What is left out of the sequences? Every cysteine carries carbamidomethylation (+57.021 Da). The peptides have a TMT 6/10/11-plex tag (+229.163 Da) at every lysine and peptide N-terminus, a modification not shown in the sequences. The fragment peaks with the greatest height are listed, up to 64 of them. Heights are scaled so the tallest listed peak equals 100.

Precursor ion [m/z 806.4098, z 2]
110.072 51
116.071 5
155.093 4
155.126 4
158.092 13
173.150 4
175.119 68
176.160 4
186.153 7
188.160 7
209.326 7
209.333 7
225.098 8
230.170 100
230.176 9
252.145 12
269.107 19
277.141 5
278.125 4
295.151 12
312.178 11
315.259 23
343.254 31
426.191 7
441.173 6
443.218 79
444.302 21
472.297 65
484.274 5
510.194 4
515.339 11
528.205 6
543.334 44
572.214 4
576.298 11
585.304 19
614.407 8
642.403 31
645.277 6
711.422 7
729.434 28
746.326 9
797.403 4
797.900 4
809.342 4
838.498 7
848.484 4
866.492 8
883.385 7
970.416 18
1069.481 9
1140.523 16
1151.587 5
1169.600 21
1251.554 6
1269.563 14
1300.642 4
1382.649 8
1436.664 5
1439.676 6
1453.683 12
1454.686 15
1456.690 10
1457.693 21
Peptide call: LEAVSHTSDMHR
Probability: 0.99
Calculated monoisotopic mass: 1610.8038 Da
Precursor error: +0.8 ppm
Bond coverage: 10 of 11
From protein: Adenylyl cyclase-associated protein 1 (CAP1, Q01518)
Residues: 18-29
Species: Homo sapiens
Neutral mass: 1610.805 Da
Order not fixed by the main ion series: S8-D9
Peak identities: immonium H (110.072), y1-NH3 (158.092), y1 (175.119), SH internal (225.098), intact tag (230.170), MH internal (269.107), y2-NH3 (295.151), y2 (312.178), a1 (315.259), b1 (343.254), y3-NH3 (426.191), HTSD internal (441.173), y3 (443.218), a2 (444.302), b2 (472.297), b7++ (484.274), a3 (515.339), b3 (543.334), b9-H2O++ (576.298), b9++ (585.304), a4 (614.407), b4 (642.403), y5 (645.277), b5-H2O (711.422), b5 (729.434), y6 (746.326), prec-H2O++ (797.403), prec-NH3++ (797.900), a6 (838.498), b6-H2O (848.484), b6 (866.492), y7 (883.385), y8 (970.416), y9 (1069.481), y10 (1140.523), b9-H2O (1151.587), b9 (1169.600), y11-H2O (1251.554), y11 (1269.563), b10 (1300.642)

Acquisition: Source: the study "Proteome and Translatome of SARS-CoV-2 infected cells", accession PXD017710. In terms of species, the sample is from Homo sapiens. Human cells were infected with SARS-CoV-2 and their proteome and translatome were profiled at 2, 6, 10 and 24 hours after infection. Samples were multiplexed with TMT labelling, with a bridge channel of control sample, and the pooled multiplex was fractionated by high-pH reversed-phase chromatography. Sample conditions: run type: fraction series; material: cells; fraction: 7. Enzyme used for proteolysis: trypsin. Instrument: Q Exactive HF (fragmentation by HCD).